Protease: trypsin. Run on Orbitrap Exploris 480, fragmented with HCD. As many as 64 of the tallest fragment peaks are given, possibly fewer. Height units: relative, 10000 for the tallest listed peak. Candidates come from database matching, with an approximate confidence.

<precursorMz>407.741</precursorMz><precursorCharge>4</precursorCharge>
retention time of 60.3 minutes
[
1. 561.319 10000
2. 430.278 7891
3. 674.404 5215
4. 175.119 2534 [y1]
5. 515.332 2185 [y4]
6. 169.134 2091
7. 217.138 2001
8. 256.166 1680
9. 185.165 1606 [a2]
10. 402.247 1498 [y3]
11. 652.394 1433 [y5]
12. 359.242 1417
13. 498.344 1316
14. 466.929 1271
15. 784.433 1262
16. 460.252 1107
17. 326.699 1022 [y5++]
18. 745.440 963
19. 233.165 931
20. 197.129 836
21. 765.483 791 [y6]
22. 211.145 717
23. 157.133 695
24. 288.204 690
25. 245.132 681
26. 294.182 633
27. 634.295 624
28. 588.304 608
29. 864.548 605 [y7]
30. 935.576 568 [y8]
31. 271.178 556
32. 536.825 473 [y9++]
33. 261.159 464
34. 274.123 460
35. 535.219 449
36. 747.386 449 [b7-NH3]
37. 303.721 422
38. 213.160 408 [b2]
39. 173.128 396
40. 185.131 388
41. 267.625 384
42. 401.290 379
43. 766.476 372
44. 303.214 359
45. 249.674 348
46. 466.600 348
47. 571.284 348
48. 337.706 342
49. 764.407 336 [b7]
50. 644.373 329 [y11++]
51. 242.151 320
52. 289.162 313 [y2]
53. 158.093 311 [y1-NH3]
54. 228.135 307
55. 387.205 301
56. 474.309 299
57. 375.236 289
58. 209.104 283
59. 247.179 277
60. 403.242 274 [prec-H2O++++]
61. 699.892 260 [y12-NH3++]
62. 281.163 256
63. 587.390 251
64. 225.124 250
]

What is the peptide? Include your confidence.
VLQTNHAVIHLLNR
Match confidence: very strong, 99%